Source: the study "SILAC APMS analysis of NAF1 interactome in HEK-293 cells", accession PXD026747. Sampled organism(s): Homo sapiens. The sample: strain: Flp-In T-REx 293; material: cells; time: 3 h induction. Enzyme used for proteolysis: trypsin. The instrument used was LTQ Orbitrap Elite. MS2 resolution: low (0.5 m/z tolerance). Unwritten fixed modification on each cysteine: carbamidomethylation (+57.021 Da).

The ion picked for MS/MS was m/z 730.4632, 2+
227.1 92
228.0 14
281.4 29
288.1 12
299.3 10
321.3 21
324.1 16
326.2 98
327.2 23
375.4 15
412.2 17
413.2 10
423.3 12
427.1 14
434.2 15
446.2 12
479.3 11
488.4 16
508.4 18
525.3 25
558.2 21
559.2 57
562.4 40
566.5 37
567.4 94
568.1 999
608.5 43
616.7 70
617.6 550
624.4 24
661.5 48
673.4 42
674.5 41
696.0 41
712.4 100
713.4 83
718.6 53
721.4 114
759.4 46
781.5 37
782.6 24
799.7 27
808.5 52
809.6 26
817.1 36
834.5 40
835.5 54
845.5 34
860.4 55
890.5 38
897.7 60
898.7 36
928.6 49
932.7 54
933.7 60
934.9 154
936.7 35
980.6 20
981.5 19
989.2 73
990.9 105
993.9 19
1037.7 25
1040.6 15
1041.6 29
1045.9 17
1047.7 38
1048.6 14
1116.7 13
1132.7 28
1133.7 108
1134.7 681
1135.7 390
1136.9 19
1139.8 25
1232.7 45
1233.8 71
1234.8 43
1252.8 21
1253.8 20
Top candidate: ILVPTQFVGAIIGK[Label:2H(4)]
P(correct): 80%
Alternative assignments: LLVPTQFVGAIIGK[Label:2H(4)] - 20%
These differ only by I and L, which have the same mass.
Precursor neutral mass: 1458.912 Da
Explained peaks (first sequence): y11 2+ at 568.1, y11 at 1134.7, y12 2+ at 617.6, y11 iso1 at 1135.7, prec-H2O 2+ at 721.4, b3 at 326.2, b2 at 227.1, y12 at 1233.8, y8 at 808.5, y7 at 661.5, y6 at 562.4, b7-H2O at 781.5, y9 at 936.7, y8 iso1 at 809.6, b11 at 1139.8, y10 at 1037.7, a6 at 624.4, y3 at 321.3, b12 at 1252.8, b12 iso1 at 1253.8